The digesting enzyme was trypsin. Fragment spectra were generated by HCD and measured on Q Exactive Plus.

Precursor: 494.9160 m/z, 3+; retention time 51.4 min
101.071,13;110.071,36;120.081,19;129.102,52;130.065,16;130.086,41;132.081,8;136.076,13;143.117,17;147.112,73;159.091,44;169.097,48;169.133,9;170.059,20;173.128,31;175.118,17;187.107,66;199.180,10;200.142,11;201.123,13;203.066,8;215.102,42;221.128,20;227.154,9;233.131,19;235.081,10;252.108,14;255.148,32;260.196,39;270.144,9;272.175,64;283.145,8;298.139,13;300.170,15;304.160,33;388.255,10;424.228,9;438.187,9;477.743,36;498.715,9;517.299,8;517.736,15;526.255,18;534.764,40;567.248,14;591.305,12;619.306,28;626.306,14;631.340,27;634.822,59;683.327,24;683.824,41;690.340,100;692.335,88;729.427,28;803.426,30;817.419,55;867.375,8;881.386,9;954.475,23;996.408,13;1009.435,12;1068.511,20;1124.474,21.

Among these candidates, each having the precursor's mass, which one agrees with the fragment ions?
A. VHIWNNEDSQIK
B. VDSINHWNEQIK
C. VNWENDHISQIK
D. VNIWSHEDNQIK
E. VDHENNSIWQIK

B. A count of matched b and y ions gives 4 for A, 14 for B, 4 for C, 4 for D and 6 for E.

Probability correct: 99%
Ion assignments:
101.071,imm. Q
110.071,imm. H
129.102,y1-H2O
130.086,y1-NH3
147.112,y1
159.091,imm. W
173.128,int(SI-CO)
187.107,a2
201.123,int(SI)
203.066,int(DS)
215.102,b2
252.108,int(NH)
260.196,y2
388.255,y3
438.187,int(NHW)
477.743,y7^2
517.299,y4
526.255,y8-NH3^2
534.764,y8^2
591.305,y9^2
626.306,y10-NH3^2
631.340,y5
634.822,y10^2
683.327,y11-H2O^2
683.824,y11-NH3^2
692.335,y11^2
817.419,y6
954.475,y7
1068.511,y8